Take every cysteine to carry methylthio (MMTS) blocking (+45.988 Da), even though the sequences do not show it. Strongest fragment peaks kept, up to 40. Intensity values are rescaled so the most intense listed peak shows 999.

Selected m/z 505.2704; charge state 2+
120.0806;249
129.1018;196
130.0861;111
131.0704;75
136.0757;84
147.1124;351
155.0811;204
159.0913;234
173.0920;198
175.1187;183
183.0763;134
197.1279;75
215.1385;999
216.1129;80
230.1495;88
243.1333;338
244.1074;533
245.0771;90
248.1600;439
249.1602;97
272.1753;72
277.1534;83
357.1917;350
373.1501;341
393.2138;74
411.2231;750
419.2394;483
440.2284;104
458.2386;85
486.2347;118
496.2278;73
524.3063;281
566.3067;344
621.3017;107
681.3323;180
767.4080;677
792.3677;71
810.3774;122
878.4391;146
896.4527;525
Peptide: IEGWIYTK, 99%
Molecular formula: C49H72N10O13; Matched intensity: 72%; Backbone bonds with an ion: 6 of 7; Species: Marchantia polymorpha; Measured neutral mass: 1008.526 Da; Order not shown by the fragments: G3-W4
Ions assigned: 147.11 (y1); 248.16 (y2); 411.22 (y3); 524.31 (y4); 767.41 (y6); 896.45 (y7); 243.13 (b2); 486.23 (b4); 129.10 (y1-H2O); 130.09 (y1-NH3); 230.15 (y2-H2O); 393.21 (y3-H2O); 878.44 (y7-H2O); 215.14 (a2); 458.24 (a4); 216.11 (int(GW-CO)); 244.11 (int(GW)); 249.16 (int(IY-CO)); 277.15 (int(IY)); 357.19 (int(GWI)); 373.15 (int(EGW)); 136.08 (immonium Y); 159.09 (immonium W)

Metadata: Sample from Marchantia polymorpha. Enzymatic digestion was performed using trypsin. How were the spectra acquired? On Orbitrap Exploris 480, using HCD.